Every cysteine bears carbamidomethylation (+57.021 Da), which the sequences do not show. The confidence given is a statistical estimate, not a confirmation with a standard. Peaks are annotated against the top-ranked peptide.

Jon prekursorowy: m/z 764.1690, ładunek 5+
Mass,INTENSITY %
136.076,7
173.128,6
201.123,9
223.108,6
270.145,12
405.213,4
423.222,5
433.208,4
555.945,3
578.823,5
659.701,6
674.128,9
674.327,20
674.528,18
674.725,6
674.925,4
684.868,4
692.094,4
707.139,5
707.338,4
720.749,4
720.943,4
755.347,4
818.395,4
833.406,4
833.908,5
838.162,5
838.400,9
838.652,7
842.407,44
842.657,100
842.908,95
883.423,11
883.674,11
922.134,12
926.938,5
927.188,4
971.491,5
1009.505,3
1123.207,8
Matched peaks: 136.076 -> imm(Y), 173.128 -> a2, 201.123 -> b2, 270.145 -> b3-H2O, 433.208 -> b4-H2O, 555.945 -> y14+++, 578.823 -> y10++, 684.868 -> y12++, 833.406 -> y14++, 833.908 -> y14++ 13C, 922.134 -> y24+++
Likeliest peptide: ISSYPEDNFPDEEKASTIKHCPDSESRAPQILR [about even]
Observed mass: 3815.809 Da

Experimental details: Source species: Homo sapiens. The sample: material: cultured breast cancer cells. Protease for the digest: trypsin. Fragmentation | HCD.